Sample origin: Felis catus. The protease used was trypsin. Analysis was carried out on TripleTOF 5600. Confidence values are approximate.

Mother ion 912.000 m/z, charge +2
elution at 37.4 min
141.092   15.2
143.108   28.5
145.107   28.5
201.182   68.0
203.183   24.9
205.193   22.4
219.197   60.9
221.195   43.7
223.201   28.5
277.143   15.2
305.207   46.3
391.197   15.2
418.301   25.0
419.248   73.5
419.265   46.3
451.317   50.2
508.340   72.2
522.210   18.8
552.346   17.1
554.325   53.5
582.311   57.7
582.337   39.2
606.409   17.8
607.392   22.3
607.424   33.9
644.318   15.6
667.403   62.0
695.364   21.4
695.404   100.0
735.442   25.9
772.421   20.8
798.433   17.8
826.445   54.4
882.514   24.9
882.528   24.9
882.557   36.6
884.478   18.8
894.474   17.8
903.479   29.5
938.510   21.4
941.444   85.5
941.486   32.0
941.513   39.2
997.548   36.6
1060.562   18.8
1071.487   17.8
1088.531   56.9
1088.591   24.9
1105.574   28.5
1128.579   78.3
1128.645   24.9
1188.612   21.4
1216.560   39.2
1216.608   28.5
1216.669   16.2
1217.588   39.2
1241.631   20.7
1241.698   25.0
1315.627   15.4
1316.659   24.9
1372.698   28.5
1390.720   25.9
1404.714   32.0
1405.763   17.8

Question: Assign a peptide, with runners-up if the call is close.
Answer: [+304.2054]-NYIMDFQVGK[+304.2054]
Conf.: confident
Other candidates: none

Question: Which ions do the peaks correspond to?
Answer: y1 (451.32), y2 (508.34), y5 (882.53), y6 (997.55), y8 (1241.70), b1 (419.25), b2 (582.31), b3 (695.40), b4 (826.45), b5 (941.49), b6 (1088.53), b7 (1216.61), b9 (1372.70), a2 (554.33), a3 (667.40), precursor-NH3++ (903.48)

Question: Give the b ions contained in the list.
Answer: b1, b2, b3, b4, b5, b6, b7 and b9.

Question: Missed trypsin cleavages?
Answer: Missed sites: 0.

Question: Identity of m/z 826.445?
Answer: Peak at m/z 826.445, assigned b4: the first 4 residues (NYIM), charge 1+.

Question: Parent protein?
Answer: Cytosolic fatty-acid binding proteins domain-containing protein (RBP1, A0ABI7XRT8), residues 60 to 69.